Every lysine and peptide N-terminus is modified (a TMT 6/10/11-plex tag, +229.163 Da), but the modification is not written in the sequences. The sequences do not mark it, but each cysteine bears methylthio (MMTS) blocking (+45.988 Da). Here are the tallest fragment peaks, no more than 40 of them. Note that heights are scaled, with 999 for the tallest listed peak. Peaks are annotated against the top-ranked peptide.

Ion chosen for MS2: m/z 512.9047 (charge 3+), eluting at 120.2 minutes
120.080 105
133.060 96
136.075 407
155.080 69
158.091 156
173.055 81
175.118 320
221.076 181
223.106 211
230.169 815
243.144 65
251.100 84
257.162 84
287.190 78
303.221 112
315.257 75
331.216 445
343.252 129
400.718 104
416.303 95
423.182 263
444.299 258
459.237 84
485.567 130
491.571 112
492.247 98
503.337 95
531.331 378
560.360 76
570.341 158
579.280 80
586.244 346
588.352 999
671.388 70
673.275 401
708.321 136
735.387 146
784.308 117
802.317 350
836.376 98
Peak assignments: {"b(4)": 588.352, "tag ion": 230.169, "b(1)": 331.216, "Imm-Y": 136.075, "y(5)": 673.275, "b(3)": 531.331, "y(6)": 802.317, "y(4)": 586.244, "y(1)": 175.118, "y(3)": 423.182, "b(2)": 444.299, "int(SY-CO)": 223.106, "b(4)-H2O": 570.341, "y(1)-NH3": 158.091, "b(5)": 735.387, "y(6)-H2O": 784.308, "precursor-CH4SO+++": 491.571, "a(1)": 303.221, "a(2)": 416.303, "a(3)": 503.337, "y(2)-NH3": 257.162, "int(SY)": 251.100, "a(4)": 560.360, "b(5)-CH4SO": 671.388}
Ranked matches: {"TLSGM[+15.9949]ESYCVR": "secure"}
Molecular formula: C60[13C]4H106N15[15N]O21S3
Error: -4.1 ppm
Bonds covered: 9 of 10
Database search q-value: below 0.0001
Observed mass: 1535.692 Da

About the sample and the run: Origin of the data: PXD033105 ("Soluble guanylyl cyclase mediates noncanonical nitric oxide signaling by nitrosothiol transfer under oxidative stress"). Species listed for the study: Mus musculus and Rattus norvegicus. Proteins were subjected to digestion with trypsin. Acquired on Q Exactive HF.